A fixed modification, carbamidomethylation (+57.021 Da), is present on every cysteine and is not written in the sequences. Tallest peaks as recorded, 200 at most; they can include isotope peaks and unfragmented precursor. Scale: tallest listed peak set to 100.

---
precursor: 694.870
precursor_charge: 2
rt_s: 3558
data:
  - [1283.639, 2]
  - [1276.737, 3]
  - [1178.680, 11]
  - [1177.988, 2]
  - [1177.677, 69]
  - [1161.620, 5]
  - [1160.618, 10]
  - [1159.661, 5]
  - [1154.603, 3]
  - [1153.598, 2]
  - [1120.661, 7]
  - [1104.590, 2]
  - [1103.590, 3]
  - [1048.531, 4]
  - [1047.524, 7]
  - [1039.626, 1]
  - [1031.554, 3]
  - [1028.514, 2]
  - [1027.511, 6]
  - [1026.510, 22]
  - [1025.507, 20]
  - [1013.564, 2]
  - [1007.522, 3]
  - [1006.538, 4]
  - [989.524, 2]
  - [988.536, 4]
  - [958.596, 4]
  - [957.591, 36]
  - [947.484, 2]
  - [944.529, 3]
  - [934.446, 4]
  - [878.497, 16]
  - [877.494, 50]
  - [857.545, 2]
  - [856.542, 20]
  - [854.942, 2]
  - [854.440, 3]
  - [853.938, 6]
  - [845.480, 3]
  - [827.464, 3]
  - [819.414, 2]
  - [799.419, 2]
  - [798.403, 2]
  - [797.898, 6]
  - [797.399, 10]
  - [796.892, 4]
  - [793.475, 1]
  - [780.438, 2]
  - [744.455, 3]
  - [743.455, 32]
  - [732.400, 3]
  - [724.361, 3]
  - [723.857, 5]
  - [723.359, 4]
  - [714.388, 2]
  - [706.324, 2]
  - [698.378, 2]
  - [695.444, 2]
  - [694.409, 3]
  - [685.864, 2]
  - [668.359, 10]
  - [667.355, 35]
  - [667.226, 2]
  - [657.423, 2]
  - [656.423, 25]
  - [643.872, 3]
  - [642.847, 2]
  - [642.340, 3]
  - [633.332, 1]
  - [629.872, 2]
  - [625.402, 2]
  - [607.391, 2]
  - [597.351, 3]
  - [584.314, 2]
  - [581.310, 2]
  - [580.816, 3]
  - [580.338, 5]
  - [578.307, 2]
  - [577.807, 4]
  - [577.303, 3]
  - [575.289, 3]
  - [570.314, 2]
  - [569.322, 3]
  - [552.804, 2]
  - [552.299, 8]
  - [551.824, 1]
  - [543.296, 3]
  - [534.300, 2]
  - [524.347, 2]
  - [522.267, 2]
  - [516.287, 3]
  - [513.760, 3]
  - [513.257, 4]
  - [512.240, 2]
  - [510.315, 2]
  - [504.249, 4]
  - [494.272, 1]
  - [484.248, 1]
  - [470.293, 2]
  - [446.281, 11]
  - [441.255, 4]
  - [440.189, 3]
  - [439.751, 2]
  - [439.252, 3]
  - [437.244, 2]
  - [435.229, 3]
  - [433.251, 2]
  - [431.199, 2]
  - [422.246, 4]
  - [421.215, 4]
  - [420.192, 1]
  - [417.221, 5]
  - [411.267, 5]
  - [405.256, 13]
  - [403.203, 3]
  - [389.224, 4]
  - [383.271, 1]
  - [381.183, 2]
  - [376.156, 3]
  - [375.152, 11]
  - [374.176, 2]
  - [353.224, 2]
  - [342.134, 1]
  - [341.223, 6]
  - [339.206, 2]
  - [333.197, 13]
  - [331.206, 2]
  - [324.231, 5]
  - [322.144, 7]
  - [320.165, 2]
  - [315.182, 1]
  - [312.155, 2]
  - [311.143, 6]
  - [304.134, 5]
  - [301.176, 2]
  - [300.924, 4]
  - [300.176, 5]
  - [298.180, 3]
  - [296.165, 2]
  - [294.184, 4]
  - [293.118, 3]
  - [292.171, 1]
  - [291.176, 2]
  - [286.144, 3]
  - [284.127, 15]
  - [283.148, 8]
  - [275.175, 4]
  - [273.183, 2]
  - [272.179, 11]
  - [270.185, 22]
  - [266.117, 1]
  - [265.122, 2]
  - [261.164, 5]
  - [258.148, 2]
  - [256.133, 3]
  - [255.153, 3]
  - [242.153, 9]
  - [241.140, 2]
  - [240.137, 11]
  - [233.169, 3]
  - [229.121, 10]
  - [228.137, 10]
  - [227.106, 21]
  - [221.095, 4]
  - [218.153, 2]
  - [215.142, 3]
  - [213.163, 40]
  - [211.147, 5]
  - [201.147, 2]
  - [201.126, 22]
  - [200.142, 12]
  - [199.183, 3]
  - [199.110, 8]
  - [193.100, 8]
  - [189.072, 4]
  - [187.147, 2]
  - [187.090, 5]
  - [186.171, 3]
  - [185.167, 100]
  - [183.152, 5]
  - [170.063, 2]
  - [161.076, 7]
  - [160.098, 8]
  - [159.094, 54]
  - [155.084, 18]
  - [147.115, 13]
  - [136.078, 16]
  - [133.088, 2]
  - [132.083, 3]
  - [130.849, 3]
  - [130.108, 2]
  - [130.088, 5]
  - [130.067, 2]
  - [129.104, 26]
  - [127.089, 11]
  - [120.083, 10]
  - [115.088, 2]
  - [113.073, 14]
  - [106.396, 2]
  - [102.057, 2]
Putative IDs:
  DLGPEPIPEFFK - 99%
Modified residues: none
Chemical formula: C67H97N13O19
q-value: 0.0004
Source protein: Formamidopyrimidine-DNA glycosylase (mutM, A0A7Z8CY35)
Location: 133-144
Organism: Carnobacterium divergens
Neutral mass: 1387.725 Da
Order taken from the database: D1-L2, P8-E9
Marked peaks: 102.057 Imm-E; 120.083 Imm-F; 129.104 y1-18; 130.088 y1-17; 130.108 y1-18 iso1; 147.115 y1; 201.126 a2; 229.121 b2; 258.148 a3; 286.144 b3; 294.184 y2; 439.252 y7^2; 439.751 y7^2 iso1; 441.255 y3; 484.248 a5; 512.240 b5; 543.296 y9-18^2; 552.299 y9^2; 552.804 y9^2 iso1; 580.816 y10^2; 667.355 y5; 668.359 y5 iso1; 685.864 precursor-18^2; 780.438 y6; 877.494 y7; 878.497 y7 iso1; 988.536 y8-18; 1006.538 y8; 1103.590 y9; 1104.590 y9 iso1; 1160.618 y10; 1161.620 y10 iso1
Apparently also in the isolation window: LVGYTISPILWK/2 at m/z 695.42, with 213.163 b2; 270.185 b3; 333.197 y2; 433.251 b4; 446.281 y3; 534.300 b5; 656.423 y5; 743.455 y6; 856.542 y7; 957.591 y8; 1120.661 y9; 1177.677 y10

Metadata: Sample details: material: bacterial cells; medium: meat simulation medium; time: exponential growth phase. Proteins were proteolysed with trypsin. Fragmentation was carried out by HCD, with Q Exactive HF-X as the instrument.